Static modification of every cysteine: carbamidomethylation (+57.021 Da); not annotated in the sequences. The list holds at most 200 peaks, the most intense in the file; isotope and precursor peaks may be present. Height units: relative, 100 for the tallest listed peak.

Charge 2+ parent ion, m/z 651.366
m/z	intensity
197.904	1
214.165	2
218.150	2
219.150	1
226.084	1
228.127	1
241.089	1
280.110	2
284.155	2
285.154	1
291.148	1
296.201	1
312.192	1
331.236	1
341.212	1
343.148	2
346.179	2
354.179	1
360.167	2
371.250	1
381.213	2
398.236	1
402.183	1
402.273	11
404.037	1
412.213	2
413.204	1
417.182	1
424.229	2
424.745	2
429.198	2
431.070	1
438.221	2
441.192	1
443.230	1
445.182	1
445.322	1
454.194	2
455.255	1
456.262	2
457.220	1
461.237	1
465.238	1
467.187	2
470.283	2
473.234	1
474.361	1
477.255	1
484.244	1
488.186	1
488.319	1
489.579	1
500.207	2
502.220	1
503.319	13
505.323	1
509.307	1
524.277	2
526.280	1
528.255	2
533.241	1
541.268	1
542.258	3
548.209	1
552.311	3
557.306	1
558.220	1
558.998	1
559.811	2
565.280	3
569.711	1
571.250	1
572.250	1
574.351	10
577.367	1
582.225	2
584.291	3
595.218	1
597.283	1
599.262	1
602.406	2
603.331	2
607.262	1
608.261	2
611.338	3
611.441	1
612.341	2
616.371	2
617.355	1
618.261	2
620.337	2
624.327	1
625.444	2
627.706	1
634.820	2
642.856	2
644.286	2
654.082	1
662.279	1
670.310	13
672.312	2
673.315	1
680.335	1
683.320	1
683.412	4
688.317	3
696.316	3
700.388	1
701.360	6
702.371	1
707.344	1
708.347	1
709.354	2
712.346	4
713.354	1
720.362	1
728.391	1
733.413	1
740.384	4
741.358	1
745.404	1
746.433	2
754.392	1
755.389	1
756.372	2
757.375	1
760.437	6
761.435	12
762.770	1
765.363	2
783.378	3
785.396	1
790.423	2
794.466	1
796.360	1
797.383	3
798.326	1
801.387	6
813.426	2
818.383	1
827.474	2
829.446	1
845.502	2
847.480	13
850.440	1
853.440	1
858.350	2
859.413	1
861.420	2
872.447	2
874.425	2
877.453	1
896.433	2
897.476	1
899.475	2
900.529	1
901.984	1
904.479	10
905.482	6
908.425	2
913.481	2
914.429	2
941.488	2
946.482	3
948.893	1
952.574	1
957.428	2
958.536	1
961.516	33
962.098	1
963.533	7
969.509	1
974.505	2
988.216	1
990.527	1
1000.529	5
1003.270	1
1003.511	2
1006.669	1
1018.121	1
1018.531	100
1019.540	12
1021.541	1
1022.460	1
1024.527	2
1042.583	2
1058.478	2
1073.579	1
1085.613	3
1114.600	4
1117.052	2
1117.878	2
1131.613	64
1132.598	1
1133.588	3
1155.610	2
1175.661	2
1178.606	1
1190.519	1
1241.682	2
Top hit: AVIGGGSWATAIAK
Certainty: very strong
Modifications: none
Order taken from the database: A1-V2
Peak identities: y2 (218.15); IGGG internal (285.15); y3 (331.24); b4 (341.21); b5 (398.24); y4 (402.27); y8^2 (424.23); b6 (455.26); y5 (503.32); b7-18 (524.28); y12-18^2 (557.31); y6 (574.35); precursor-17^2 (642.86); y7 (760.44); y8-18 (829.45); y8 (847.48); y9 (904.48); y9 isotope (905.48); y10 (961.52); y11-18 (1000.53); y11 (1018.53); y11 isotope (1019.54); y12-17 (1114.60); y12 (1131.61); b13 (1155.61)

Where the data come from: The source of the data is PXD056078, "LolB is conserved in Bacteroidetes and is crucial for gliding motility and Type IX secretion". Material from Flavobacterium johnsoniae was analysed. Cleavage enzyme: trypsin. The spectra were recorded on timsTOF Pro.